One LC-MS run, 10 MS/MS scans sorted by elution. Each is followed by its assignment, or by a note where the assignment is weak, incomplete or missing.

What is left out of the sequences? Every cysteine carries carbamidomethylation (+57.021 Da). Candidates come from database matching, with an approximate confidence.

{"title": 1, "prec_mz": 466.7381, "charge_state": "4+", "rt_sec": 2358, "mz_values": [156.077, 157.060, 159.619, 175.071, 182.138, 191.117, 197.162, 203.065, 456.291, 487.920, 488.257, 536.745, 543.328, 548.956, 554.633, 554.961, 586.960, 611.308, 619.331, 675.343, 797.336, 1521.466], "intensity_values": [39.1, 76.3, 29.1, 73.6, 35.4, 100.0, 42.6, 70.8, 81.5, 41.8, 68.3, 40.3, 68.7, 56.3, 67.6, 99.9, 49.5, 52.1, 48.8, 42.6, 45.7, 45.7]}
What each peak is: 456.291 (y4), 543.328 (y5), 619.331 (y12(2+)), 487.920 (y14(3+)), 554.633 (y16(3+)), 203.065 (b2), 175.071 (a2), 488.257 (y14(3+) M+1)
Best hit: SDSLSHQTSLAGHSPLAR [very likely]

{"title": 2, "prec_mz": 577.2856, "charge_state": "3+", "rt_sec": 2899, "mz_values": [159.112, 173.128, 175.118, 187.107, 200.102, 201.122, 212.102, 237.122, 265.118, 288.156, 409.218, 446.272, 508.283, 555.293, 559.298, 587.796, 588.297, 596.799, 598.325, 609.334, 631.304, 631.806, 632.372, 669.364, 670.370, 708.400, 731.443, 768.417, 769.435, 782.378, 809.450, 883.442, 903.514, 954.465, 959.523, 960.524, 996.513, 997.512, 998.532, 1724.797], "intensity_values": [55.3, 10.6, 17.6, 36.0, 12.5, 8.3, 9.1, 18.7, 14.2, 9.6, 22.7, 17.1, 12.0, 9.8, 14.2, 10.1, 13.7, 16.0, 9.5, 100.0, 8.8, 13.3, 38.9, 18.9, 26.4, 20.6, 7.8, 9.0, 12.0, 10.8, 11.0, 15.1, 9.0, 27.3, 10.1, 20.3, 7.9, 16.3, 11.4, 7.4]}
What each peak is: 175.118 (y1), 409.218 (y3), 508.283 (y4), 609.334 (y5), 708.400 (y6), 809.450 (y7), 596.799 (y11(2+)), 187.107 (b2), 288.156 (b3), 587.796 (y11-18(2+)), 631.304 (y12-18(2+)), 631.806 (y12-17(2+)), 159.112 (a2), 173.128 (internal VT-28), 201.122 (internal VT), 237.122 (internal TY-28), 265.118 (internal TY), 588.297 (y11-18(2+) M+1)
Best hit: SVTYSPDGNTVTVAYR [near certain]
Apparently also in the isolation window: RVNEVAVGGGGVSVAVTR/3 at m/z 576.32, with 446.272 (y4), 598.325 (b5), 632.372 (y6), 669.364 (b6), 731.443 (y7), 959.523 (y11), 996.513 (b11)

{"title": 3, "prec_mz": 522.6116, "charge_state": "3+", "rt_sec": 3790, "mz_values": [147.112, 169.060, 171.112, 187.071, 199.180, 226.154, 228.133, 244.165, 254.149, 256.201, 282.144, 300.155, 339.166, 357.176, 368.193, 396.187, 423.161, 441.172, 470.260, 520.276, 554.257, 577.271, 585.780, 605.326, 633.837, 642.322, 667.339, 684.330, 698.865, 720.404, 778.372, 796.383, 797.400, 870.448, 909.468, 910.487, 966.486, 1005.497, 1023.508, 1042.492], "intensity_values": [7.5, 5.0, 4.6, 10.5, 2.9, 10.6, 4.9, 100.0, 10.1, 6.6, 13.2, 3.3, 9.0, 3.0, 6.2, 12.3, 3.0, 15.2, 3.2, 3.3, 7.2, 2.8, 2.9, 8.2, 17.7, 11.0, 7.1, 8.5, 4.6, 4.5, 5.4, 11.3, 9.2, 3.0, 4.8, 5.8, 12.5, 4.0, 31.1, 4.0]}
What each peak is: 147.112 (y1), 244.165 (y2), 684.330 (y6), 520.276 (y9(2+)), 605.326 (y11(2+)), 633.837 (y12(2+)), 187.071 (b2), 300.155 (b3), 357.176 (b4), 226.154 (y2-18), 169.060 (b2-18), 282.144 (b3-18), 339.166 (b4-18), 396.187 (b5-18), 171.112 (internal GL), 228.133 (internal GLG), 441.172 (internal HTSD)
Best hit: EGLGGLELLHTSDPK [near certain]

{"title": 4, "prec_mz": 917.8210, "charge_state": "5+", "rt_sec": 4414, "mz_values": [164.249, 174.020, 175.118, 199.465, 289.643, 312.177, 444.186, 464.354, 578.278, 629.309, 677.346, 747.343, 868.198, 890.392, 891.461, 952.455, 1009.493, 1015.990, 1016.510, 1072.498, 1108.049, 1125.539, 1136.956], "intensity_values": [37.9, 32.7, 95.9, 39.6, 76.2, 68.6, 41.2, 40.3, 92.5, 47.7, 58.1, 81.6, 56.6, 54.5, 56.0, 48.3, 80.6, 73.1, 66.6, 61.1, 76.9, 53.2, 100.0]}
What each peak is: 175.118 (y1), 312.177 (y2), 578.278 (y4), 289.643 (y4(2+)), 677.346 (y5), 1015.990 (y17(2+)), 1108.049 (y19(2+))
Best hit: YSLQEDQHQPQHEDYEDEVAIEETPREEVAVDVVHEHR [toss-up]

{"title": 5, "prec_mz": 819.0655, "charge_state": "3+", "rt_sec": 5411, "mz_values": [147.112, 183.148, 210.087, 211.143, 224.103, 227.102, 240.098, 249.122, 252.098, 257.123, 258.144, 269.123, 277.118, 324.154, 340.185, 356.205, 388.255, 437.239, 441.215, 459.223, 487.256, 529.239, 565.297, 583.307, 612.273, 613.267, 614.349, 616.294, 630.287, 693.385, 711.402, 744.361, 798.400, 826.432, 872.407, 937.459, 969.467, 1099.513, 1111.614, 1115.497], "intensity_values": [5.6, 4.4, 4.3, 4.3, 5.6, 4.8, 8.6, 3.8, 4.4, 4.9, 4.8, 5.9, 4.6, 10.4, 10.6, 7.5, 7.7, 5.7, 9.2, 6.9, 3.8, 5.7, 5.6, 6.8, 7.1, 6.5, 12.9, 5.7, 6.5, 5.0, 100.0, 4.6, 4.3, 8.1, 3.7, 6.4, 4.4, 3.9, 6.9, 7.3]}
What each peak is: 147.112 (y1), 388.255 (y3), 614.349 (y5), 711.402 (y6), 356.205 (y6(2+)), 826.432 (y7), 269.123 (b3), 529.239 (b5), 630.287 (b6), 969.467 (b9), 258.144 (y2-17), 693.385 (y6-18), 937.459 (y8-17), 252.098 (b3-17), 612.273 (b6-18), 1099.513 (b10-17), 183.148 (internal PL-28), 211.143 (internal PL), 227.102 (internal PE), 249.122 (internal EF-28), 257.123 (internal QQ), 277.118 (internal EF), 324.154 (internal PPE), 340.185 (internal PLE), 437.239 (internal PPEL), 459.223 (internal PPYT), 487.256 (internal PLEF), 565.297 (internal PPELQ), 616.294 (internal PLEFE)
Best hit: NGPPYTPLEFEQQQDPPELQK [very likely]

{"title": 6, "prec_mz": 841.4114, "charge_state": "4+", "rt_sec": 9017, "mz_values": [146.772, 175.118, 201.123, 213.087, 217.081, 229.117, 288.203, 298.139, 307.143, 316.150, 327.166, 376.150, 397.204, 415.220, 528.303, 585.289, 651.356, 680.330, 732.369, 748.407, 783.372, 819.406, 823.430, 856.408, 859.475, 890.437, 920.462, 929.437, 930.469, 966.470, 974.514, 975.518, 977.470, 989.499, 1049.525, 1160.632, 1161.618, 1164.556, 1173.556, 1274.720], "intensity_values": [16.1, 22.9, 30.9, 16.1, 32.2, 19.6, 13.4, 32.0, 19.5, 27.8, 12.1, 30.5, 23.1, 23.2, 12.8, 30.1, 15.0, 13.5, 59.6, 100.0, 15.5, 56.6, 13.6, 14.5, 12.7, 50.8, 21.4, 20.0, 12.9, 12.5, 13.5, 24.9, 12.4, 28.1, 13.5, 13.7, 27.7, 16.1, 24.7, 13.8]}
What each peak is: 175.118 (y1), 288.203 (y2), 651.356 (y5), 748.407 (y6), 1049.525 (y9), 1164.556 (y10), 929.437 (y16(2+)), 1173.556 (y20(2+)), 217.081 (b2), 316.150 (b3), 977.470 (y17-17(2+)), 298.139 (b3-18), 585.289 (b6-18), 376.150 (internal PDY), 415.220 (internal VSEV)
Best hit: SEVSSIVSEVPDYLFGLDNFDETAPPHELR [very likely]

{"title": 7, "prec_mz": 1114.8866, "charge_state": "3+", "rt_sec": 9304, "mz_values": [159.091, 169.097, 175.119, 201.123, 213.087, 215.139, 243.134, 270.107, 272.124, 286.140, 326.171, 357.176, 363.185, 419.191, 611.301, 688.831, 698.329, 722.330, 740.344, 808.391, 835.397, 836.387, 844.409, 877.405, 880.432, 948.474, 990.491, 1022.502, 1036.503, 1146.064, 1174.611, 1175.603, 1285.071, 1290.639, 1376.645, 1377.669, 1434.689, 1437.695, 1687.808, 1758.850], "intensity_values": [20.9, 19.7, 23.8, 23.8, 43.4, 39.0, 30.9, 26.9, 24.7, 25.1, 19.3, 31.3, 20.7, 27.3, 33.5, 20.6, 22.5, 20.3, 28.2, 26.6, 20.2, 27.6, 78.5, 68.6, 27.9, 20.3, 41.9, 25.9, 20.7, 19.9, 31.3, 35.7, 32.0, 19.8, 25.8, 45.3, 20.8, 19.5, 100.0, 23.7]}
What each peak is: 363.185 (y3), 611.301 (y5), 740.344 (y6), 877.405 (y7), 990.491 (y8), 1174.611 (y10), 1376.645 (y12), 688.831 (y12(2+)), 1687.808 (y15), 844.409 (y15(2+)), 1758.850 (y16), 1022.502 (y19(2+)), 243.134 (b2), 357.176 (b3), 722.330 (y6-18), 835.397 (b8-18), 836.387 (b8-17), 1036.503 (b10-17), 215.139 (a2), 169.097 (internal AP), 201.123 (internal LS), 213.087 (internal PD), 270.107 (internal GPD), 272.124 (internal VGD), 286.140 (internal GDL), 326.171 (internal PDL), 419.191 (internal FVGD)
Best hit: LENNGPDLSIFVGDLAPDVSDALLHETFSEK [very likely]

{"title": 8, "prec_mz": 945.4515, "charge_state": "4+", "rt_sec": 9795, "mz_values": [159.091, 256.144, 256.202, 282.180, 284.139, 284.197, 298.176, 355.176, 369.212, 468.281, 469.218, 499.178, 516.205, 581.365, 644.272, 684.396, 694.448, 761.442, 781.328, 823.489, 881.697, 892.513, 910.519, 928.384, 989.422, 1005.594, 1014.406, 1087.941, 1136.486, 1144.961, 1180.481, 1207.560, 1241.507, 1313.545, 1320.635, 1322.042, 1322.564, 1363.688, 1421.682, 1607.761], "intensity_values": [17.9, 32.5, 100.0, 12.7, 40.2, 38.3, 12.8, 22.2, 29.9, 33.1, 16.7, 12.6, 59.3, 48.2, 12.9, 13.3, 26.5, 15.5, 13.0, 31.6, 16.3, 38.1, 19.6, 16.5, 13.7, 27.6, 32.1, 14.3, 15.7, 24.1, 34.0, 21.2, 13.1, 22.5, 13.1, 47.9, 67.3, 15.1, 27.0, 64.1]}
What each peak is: 516.205 (y5), 781.328 (y7), 989.422 (y9), 1241.507 (y11), 928.384 (y17(2+)), 1014.406 (y19(2+)), 1087.941 (y20(2+)), 1144.961 (y21(2+)), 1180.481 (y22(2+)), 1322.042 (y24(2+)), 881.697 (y24(3+)), 298.176 (b3), 369.212 (b4), 468.281 (b5), 581.365 (b6), 694.448 (b7), 823.489 (b8), 910.519 (b9), 499.178 (y5-17), 1313.545 (y24-17(2+)), 892.513 (b9-18), 1005.594 (b10-18), 256.144 (internal PW-28), 282.180 (internal PLA), 284.139 (internal PW), 284.197 (internal LAV), 355.176 (internal PWA), 469.218 (internal PWAN), 159.091 (imm. W)
Best hit: SPLAVLIESILPWANFGDGEDEIAHDAHHQPDNNG [near certain]

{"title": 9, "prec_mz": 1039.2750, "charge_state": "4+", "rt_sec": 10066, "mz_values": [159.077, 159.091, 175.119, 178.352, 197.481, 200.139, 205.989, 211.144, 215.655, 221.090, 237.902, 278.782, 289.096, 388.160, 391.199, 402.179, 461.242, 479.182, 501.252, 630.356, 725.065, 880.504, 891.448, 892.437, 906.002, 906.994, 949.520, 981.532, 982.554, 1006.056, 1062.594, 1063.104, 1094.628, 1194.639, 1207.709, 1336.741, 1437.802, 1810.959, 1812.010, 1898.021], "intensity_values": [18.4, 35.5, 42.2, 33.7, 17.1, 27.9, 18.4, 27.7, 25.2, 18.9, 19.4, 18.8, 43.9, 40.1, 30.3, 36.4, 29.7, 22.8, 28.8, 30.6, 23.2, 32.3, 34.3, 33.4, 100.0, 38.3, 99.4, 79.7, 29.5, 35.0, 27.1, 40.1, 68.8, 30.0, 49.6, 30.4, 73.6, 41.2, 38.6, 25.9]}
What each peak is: 175.119 (y1), 630.356 (y6), 880.504 (y8), 981.532 (y9), 1094.628 (y10), 1207.709 (y11), 1336.741 (y12), 1437.802 (y13), 906.002 (y16(2+)), 1898.021 (y17), 949.520 (y17(2+)), 1006.056 (y18(2+)), 1062.594 (y19(2+)), 388.160 (b4), 501.252 (b5), 891.448 (b8), 159.077 (internal AS), 221.090 (internal GY), 289.096 (internal CGA), 391.199 (internal IYN), 402.179 (internal CGAI), 1063.104 (y19(2+) M+1)
Best hit: VCGAIYNLAQGYEDSGASSSLLSPYLTEIITHLLAAAER [very likely]

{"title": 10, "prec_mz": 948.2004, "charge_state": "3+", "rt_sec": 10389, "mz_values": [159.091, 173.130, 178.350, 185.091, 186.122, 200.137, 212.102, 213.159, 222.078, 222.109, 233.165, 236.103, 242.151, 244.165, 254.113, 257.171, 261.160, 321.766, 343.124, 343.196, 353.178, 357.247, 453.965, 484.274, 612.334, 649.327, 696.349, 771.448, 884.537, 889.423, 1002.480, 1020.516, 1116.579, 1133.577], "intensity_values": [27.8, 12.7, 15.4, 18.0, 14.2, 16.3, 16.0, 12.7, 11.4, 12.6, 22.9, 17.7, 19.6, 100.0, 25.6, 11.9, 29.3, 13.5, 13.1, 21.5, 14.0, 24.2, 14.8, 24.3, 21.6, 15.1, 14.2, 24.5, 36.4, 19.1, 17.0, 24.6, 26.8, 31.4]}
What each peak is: 244.165 (y2), 357.247 (y3), 771.448 (y7), 884.537 (y8), 261.160 (b2), 1020.516 (b8), 1133.577 (b9), 889.423 (b7-18), 1002.480 (b8-18), 233.165 (a2), 185.091 (internal PS), 213.159 (internal VL), 242.151 (internal LQ), 343.196 (internal LQT), 484.274 (internal PSSVL), 612.334 (internal PSSVLQ), 159.091 (imm. W)
Best hit: FLETWETLLPSSVLQTILDTVVLPK [very likely]

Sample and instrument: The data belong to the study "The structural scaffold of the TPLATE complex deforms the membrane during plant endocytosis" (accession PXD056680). Taxon: Arabidopsis thaliana. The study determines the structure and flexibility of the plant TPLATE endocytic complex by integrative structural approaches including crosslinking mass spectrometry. Purified TPLATE complex crosslinked with DSSO in solution, reduced, alkylated, Trypsin/LysC digested; nanoLC on 50 cm μPAC C18 column, Orbitrap Fusion Lumos data-dependent acquisition with stepped HCD. Enzymatic digestion was performed using trypsin.